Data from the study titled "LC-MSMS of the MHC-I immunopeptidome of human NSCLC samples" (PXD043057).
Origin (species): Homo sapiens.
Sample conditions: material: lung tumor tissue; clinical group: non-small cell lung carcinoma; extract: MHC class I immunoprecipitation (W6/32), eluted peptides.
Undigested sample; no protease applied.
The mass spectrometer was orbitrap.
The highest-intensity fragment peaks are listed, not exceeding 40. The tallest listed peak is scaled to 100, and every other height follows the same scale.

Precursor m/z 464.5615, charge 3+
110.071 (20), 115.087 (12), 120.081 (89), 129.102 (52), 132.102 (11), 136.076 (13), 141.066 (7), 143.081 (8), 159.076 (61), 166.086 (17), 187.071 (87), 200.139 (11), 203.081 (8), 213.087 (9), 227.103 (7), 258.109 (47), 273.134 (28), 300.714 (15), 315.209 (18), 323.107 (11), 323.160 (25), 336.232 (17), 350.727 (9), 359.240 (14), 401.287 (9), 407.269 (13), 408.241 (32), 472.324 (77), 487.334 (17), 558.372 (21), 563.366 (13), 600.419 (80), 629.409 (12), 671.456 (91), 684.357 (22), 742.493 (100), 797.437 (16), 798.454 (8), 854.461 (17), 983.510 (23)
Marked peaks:
y1 +F: 166.086
b5: 684.357
b6 +L: 797.437
b7 +G: 854.461
b8 +E: 983.510
Imm-H: 110.071
Imm-F: 120.081
Possible peptides:
1. HRFKDLGEENF | 0.99
Chemical formula: C62H90N18O19
Precursor mass error: -0.2 ppm
Matched intensity: 18%
Bond coverage: 5 of 10
Source protein: Albumin (ALB, P02768)
Position in protein: 33-43
Protein's organism: Homo sapiens
Precursor neutral mass: 1390.663 Da
Order not fixed by the main ion series: H1-D5, E9-N10
Probably mixed in: DAAAKALRI/2 at m/z 464.78, with y1 132.102, b2 187.071, b3 258.109, y3 401.287, y4 472.324, y5 600.419, y6 671.456, y7 742.493